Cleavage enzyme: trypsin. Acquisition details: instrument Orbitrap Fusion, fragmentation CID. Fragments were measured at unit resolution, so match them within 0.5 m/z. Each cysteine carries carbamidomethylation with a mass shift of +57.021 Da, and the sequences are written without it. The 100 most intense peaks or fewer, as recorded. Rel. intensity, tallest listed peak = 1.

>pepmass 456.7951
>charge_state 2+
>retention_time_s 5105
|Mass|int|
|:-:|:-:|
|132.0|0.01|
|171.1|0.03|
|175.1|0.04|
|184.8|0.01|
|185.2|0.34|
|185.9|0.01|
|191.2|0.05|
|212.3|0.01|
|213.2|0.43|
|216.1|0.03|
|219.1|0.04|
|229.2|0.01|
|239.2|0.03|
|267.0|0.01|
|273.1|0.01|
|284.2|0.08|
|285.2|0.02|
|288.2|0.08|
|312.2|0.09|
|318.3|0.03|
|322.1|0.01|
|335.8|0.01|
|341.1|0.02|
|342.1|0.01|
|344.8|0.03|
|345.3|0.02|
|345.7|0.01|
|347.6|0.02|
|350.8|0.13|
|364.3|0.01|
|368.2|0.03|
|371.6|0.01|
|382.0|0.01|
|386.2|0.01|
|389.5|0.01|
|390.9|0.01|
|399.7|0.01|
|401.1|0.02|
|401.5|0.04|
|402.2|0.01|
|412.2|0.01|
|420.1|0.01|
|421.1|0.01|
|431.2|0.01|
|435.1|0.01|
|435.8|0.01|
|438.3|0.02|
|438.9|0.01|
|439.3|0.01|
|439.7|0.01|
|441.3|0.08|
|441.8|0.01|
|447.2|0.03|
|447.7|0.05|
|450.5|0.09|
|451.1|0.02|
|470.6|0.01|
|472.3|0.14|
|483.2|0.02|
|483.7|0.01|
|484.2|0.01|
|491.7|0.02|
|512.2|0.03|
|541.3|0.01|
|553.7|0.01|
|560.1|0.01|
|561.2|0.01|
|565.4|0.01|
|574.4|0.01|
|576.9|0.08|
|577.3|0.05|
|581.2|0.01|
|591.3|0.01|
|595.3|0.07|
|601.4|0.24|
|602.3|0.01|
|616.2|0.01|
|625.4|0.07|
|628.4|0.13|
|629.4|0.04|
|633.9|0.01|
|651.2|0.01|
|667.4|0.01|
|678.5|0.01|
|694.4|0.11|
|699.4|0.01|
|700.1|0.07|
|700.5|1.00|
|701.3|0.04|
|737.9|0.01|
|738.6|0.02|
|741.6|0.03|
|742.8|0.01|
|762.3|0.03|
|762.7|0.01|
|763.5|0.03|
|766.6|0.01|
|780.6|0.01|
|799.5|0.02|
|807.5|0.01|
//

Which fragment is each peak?
700.5 -> y6, 213.2 -> b2, 185.2 -> a2, 601.4 -> y5, 472.3 -> y4, 350.8 -> y6++, 312.2 -> b3, 288.2 -> y2, 441.3 -> b4, 284.2 -> a3, 625.4 -> b6, 701.3 -> y6 isotope, 175.1 -> y1, 512.2 -> b5, 738.6 -> b7, 602.3 -> y5 isotope

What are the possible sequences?
LVVEALLR [0.99]

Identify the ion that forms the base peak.
The ion y6 accounts for m/z 700.5: the last 6 residues (VEALLR), charge 1+.

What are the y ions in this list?
y1, y2, y4, y5 and y6.